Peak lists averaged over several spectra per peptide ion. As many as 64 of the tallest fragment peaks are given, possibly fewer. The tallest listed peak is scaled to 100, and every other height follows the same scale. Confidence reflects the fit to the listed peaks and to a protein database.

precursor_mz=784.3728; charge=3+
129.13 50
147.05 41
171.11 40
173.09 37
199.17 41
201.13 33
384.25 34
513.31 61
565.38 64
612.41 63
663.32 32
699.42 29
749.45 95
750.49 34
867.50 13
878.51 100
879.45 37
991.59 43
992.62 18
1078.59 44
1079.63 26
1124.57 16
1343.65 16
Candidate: VFHEVSESDDQSLELAFSPSK (almost certain, 99%)
Formula: C103H155N25O38
Monoisotopic mass: 2350.0965 Da
Matched intensity: 78%
Backbone bonds with an ion: 10 of 20
Peak annotations:
- 129.13: y1-H2O
- 147.05: y1
- 384.25: b3
- 513.31: b4
- 565.38: y5
- 612.41: b5
- 699.42: b6
- 749.45: y7
- 750.49: y7 isotope
- 878.51: y8
- 879.45: y8 isotope
- 991.59: y9
- 992.62: y9 isotope
- 1078.59: y10
- 1079.63: y10 isotope
- 1343.65: b12-NH3

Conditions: In terms of species, the sample is from Zea mays. Fragmentation by HCD. MS2 resolution: low (0.5 m/z tolerance).